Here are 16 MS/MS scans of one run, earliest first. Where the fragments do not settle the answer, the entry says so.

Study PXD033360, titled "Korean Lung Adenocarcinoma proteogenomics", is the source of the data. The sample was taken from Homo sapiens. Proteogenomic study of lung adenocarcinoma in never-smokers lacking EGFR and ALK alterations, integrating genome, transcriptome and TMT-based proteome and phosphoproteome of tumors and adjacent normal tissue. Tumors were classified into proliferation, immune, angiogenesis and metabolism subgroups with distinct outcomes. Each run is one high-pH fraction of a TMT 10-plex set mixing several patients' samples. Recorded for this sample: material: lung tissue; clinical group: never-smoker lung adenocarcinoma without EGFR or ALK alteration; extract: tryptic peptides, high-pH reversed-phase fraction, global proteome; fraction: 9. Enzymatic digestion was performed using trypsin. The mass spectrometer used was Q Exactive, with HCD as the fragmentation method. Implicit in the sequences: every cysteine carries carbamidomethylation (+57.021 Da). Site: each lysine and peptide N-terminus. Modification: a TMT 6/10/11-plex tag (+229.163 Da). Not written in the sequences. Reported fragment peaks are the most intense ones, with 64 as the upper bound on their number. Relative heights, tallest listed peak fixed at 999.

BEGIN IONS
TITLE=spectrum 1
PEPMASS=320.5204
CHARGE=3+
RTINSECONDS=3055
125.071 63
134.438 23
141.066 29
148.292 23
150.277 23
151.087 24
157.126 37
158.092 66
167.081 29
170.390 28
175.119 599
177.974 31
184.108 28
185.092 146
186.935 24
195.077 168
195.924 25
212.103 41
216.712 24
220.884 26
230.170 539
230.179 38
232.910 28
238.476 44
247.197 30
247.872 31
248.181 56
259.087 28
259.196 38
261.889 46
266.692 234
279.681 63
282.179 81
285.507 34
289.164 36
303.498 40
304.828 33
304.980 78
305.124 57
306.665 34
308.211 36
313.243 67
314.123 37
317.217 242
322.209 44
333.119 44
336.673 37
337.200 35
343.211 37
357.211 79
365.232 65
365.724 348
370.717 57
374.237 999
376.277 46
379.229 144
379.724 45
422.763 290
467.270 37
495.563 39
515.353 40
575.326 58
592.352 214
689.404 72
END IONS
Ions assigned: no assignments
Interpretation: unidentified
Measured neutral mass: 958.539 Da

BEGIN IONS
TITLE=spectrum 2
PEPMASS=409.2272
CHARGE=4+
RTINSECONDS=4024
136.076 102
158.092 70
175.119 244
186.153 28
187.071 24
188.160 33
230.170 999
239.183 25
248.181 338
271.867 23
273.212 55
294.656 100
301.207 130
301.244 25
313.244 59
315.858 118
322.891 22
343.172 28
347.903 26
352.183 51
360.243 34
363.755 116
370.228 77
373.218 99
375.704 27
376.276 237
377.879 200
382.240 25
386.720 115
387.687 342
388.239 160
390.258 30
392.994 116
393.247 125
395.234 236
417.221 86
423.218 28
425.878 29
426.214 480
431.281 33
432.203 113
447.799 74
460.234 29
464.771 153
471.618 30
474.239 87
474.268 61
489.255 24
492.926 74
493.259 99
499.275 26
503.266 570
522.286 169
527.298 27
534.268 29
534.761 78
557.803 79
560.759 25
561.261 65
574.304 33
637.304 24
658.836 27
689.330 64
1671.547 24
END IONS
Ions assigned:
cleaved tag	230.170
a1	273.212
b1	301.207
y5+++	315.858
int ADR	343.172
a2	360.243
b2-H2O	370.228
y1	376.276
y7+++	377.879
y4-NH3++	386.720
b2	388.239
y4++	395.234
b6++	423.218
y5-NH3++	464.771
b3	503.266
y6-NH3++	522.286
y7-NH3++	557.803
b4	574.304
y9-NH3++	658.836
b5	689.330
Interpretation: ASDADRPCRK
Confidence in the match: good, 90%
Calculated monoisotopic mass: 1632.8772 Da | Measured neutral mass: 1632.880 Da

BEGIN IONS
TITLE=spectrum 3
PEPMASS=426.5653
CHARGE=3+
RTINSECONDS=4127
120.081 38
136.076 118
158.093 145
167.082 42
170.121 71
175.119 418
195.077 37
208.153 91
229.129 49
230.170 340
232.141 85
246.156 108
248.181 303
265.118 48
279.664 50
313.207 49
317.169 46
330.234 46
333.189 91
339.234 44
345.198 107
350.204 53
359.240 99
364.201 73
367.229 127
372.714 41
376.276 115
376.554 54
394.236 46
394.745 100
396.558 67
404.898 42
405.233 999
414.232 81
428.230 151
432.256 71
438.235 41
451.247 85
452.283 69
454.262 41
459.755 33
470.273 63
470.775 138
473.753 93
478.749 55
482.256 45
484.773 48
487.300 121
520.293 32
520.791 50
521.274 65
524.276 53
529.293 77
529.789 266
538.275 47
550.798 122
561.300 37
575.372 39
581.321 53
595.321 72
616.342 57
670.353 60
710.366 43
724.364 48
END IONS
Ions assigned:
y1-NH3	158.093
y1	175.119
y2-NH3	229.129
cleaved tag	230.170
y2	246.156
y3	359.240
p-CH4SO+++	405.233
y7++	451.247
y4-NH3	470.273
y4	487.300
y5	616.342
Interpretation: M(+15.99)REEQLAR
Confidence in the match: good, 95%
Calculated monoisotopic mass: 1276.6761 Da | Measured neutral mass: 1276.674 Da

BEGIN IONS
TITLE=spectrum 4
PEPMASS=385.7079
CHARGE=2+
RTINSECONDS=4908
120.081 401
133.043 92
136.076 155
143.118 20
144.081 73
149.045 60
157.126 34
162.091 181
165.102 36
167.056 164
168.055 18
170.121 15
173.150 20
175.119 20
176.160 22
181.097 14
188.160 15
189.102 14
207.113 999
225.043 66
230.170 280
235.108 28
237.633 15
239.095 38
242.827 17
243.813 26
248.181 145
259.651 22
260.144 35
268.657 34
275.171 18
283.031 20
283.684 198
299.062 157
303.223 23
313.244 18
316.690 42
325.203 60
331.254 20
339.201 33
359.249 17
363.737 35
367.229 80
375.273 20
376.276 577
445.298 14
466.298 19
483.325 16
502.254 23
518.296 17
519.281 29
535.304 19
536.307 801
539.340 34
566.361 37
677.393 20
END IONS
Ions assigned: no assignments
Interpretation: unidentified
Measured neutral mass: 769.401 Da

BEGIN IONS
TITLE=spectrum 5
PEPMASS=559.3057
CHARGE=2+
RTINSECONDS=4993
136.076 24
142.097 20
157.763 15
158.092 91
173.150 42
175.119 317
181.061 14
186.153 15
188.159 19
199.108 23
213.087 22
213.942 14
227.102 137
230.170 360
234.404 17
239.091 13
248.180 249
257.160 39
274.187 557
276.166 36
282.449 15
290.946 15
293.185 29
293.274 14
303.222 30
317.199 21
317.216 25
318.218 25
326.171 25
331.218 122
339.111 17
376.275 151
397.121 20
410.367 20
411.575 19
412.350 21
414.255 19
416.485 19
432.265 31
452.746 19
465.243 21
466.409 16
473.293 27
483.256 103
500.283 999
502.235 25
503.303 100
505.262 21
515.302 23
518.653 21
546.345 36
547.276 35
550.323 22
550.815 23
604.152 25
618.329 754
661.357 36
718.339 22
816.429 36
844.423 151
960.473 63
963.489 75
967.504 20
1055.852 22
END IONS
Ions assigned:
y1-NH3	158.092
y1	175.119
int PE-CO	199.108
int DP	213.087
int PE	227.102
cleaved tag	230.170
y2-NH3	257.160
y2	274.187
a1	303.222
int PEV	326.171
b1	331.218
b2-H2O	414.255
b2	432.265
y4-NH3	483.256
y4	500.283
b3	503.303
b4	618.329
a6	816.429
b6	844.423
Interpretation: TTADPEVR
Confidence in the match: good, 90%
Calculated monoisotopic mass: 1116.5978 Da | Measured neutral mass: 1116.597 Da

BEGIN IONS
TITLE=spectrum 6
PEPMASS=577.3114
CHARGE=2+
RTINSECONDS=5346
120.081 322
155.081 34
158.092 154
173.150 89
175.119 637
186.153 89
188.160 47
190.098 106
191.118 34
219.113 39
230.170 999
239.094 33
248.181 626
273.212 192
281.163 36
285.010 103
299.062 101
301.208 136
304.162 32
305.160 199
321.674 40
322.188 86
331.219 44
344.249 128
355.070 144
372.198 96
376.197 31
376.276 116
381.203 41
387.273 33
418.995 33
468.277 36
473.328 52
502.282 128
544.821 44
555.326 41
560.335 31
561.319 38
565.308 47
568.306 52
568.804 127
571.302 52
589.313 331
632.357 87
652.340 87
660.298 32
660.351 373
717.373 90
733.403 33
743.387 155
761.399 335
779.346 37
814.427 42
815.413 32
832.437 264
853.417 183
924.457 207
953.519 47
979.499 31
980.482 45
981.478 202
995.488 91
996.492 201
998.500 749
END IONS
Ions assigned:
Imm-F	120.081
y1-NH3	158.092
y1	175.119
cleaved tag	230.170
a1	273.212
b1	301.208
y2-NH3	305.160
y2	322.188
y3-NH3	376.197
p-H2O++	568.306
p-NH3++	568.804
a5	733.403
b5-H2O	743.387
b5	761.399
b6-H2O	814.427
b6	832.437
y7	853.417
b7	979.499
Interpretation: ASEFPAFR
Confidence in the match: speculative, 25%
Measured neutral mass: 1152.608 Da

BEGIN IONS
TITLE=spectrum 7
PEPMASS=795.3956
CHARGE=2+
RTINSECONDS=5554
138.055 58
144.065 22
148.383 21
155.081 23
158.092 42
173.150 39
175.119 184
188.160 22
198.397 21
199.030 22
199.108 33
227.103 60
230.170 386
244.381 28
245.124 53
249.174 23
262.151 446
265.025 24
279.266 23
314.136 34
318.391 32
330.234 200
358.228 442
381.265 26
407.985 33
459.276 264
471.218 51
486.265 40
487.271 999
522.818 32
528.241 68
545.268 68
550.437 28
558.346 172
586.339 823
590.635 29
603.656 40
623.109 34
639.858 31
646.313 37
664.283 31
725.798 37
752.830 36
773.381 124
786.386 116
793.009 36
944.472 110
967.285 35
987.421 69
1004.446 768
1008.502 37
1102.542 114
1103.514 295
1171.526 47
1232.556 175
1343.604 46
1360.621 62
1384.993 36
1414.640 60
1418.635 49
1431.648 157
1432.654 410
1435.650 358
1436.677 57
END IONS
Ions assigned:
int GP	155.081
y1-NH3	158.092
y1	175.119
int PT	199.108
int PE	227.103
cleaved tag	230.170
y2-NH3	245.124
y2	262.151
int PES	314.136
a1	330.234
b1	358.228
a2	459.276
y4-NH3	471.218
b2	487.271
y5-NH3	528.241
y5	545.268
a3	558.346
b3	586.339
y6	646.313
p-H2O++	786.386
b6	944.472
y9-NH3	987.421
y9	1004.446
b8	1102.542
y10	1103.514
y11	1232.556
Interpretation: QEVPTCTGPESR
Confidence in the match: firm, 99%
Calculated monoisotopic mass: 1588.7718 Da | Measured neutral mass: 1588.777 Da

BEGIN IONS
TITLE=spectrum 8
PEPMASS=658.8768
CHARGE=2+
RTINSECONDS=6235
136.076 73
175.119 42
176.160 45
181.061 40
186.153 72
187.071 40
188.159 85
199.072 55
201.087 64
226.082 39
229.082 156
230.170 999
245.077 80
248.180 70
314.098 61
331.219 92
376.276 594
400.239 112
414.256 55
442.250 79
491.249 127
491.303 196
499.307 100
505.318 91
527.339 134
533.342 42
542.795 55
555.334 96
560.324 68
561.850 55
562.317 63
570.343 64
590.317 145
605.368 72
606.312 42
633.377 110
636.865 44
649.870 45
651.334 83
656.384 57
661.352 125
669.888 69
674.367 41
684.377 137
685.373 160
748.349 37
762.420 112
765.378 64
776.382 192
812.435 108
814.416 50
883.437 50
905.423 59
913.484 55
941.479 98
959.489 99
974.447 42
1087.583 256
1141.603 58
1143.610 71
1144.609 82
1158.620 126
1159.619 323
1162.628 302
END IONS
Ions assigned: no assignments
Interpretation: unassigned
Measured neutral mass: 1315.739 Da

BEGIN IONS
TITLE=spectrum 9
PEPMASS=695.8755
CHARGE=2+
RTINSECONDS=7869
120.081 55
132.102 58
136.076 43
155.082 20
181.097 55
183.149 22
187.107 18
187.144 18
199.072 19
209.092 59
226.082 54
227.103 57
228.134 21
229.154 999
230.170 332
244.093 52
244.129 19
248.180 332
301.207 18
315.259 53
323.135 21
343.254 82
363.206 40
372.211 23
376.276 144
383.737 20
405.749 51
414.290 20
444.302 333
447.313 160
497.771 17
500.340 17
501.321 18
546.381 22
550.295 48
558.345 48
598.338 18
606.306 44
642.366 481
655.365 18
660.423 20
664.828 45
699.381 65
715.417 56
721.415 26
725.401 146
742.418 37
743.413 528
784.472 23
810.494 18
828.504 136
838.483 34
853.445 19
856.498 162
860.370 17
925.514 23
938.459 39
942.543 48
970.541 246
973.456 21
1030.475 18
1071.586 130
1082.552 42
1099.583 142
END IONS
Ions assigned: no assignments
Interpretation: unidentified
Measured neutral mass: 1389.736 Da

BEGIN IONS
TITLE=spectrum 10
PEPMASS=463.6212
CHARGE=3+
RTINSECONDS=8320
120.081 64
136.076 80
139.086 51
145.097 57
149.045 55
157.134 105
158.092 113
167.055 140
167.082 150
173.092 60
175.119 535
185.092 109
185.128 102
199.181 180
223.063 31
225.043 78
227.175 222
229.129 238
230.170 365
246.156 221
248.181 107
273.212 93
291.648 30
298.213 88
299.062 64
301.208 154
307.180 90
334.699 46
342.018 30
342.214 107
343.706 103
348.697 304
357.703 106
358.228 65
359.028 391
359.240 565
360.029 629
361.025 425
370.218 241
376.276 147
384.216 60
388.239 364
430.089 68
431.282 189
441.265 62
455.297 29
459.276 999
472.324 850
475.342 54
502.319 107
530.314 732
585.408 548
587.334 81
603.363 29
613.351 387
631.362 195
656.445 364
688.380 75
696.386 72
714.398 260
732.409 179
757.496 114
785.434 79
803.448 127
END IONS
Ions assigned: no assignments
Interpretation: unassigned
Measured neutral mass: 1387.842 Da

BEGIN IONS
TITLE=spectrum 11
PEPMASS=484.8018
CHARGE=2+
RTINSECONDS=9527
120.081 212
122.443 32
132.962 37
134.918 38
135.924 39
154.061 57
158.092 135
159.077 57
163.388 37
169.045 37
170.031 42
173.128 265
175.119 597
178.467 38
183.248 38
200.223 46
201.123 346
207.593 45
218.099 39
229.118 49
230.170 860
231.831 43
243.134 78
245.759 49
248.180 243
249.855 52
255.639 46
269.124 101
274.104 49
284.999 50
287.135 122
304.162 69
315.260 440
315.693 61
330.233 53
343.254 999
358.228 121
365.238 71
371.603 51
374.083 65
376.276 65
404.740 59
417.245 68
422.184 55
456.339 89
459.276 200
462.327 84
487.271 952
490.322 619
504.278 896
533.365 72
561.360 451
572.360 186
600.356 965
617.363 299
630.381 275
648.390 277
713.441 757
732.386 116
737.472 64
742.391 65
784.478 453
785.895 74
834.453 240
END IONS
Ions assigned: no assignments
Interpretation: unknown
Measured neutral mass: 967.589 Da

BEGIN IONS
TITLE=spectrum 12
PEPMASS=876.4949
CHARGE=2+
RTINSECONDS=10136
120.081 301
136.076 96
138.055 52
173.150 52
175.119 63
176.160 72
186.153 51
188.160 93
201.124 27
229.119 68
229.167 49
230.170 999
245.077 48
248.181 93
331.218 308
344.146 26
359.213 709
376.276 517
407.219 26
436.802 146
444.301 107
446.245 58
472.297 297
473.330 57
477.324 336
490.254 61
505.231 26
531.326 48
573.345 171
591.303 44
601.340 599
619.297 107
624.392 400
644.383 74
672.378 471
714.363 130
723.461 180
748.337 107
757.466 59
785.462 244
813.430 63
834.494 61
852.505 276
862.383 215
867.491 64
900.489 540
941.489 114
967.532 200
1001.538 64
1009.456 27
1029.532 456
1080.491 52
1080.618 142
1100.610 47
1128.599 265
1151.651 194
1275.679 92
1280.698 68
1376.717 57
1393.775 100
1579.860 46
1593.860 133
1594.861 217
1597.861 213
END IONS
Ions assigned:
Imm-F	120.081
int LD-CO	201.124
int LD	229.119
cleaved tag	230.170
int DE	245.077
a1	331.218
int DEV	344.146
b1	359.213
y1	376.276
a2	444.301
b2	472.297
y2	477.324
a3	573.345
b3	601.340
y3	624.392
a4	644.383
b4	672.378
y4	723.461
a5	757.466
b5	785.462
y5-H2O	834.494
y5	852.505
p-H2O++	867.491
b6	900.489
y6	967.532
a7	1001.538
b7	1029.532
y7	1080.618
a8	1100.610
b8	1128.599
y8	1151.651
b9	1275.679
y9	1280.698
b10	1376.717
y10	1393.775
Interpretation: ELEALDEVFTK
Confidence in the match: firm, 99%
Calculated monoisotopic mass: 1750.9759 Da | Measured neutral mass: 1750.975 Da

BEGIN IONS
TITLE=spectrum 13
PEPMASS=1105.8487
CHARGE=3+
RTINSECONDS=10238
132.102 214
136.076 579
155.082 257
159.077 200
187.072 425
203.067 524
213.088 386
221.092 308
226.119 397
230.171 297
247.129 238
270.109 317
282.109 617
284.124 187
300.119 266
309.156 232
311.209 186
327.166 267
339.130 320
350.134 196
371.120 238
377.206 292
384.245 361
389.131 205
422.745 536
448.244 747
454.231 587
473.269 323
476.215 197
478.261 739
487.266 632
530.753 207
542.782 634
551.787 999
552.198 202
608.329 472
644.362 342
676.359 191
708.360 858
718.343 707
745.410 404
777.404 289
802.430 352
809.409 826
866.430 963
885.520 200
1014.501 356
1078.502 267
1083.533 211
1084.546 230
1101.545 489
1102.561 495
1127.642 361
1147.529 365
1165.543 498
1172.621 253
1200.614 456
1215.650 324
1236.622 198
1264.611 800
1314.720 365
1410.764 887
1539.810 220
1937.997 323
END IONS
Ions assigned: no assignments
Interpretation: not identified
Measured neutral mass: 3314.524 Da

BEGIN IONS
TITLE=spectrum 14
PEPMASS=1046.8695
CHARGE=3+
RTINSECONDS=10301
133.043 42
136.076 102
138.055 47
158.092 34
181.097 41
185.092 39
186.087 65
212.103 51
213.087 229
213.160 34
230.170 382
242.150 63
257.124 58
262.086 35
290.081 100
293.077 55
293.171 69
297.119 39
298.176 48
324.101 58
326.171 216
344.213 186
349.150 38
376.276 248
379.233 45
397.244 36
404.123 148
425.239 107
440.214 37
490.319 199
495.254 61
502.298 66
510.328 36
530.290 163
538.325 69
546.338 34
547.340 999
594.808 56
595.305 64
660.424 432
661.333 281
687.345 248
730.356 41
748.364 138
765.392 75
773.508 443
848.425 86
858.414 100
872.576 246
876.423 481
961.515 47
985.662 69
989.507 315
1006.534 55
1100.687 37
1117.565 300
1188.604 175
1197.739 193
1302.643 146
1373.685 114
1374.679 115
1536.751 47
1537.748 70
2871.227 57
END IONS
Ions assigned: no assignments
Interpretation: unknown
Measured neutral mass: 3137.587 Da

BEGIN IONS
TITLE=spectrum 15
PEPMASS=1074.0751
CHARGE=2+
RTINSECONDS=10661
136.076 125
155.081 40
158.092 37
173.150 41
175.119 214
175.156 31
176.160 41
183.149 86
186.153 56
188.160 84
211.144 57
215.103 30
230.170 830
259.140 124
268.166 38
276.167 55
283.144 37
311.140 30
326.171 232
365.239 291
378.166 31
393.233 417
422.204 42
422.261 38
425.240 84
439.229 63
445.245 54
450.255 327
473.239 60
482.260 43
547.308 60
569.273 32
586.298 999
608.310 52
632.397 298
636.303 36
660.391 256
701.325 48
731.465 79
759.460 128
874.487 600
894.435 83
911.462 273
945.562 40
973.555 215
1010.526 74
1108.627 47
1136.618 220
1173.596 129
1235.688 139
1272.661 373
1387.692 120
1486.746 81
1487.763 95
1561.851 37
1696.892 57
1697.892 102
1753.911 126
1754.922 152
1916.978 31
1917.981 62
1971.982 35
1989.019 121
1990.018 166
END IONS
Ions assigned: no assignments
Interpretation: unassigned
Measured neutral mass: 2146.136 Da
Seems to contain ions of: YGPIVDVYVPLDFYTR/2 at m/z 1073.57, with y1 175.119, y2 276.167, y3 439.229, b2 450.255, b3 547.308, y4 586.298, b4 660.391, y5 701.325, b5 759.460, b6 874.487, y7 911.462, b7 973.555, y8 1010.526, b8 1136.618, y9 1173.596, b9 1235.688, y10 1272.661, y11 1387.692, y14 1696.892, y15 1753.911

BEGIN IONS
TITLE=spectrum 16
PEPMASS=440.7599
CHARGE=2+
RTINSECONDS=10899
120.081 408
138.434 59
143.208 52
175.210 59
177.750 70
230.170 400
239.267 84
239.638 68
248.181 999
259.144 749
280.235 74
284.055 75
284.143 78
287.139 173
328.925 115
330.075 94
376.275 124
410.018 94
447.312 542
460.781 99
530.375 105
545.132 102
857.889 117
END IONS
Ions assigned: no assignments
Interpretation: unassigned
Measured neutral mass: 879.505 Da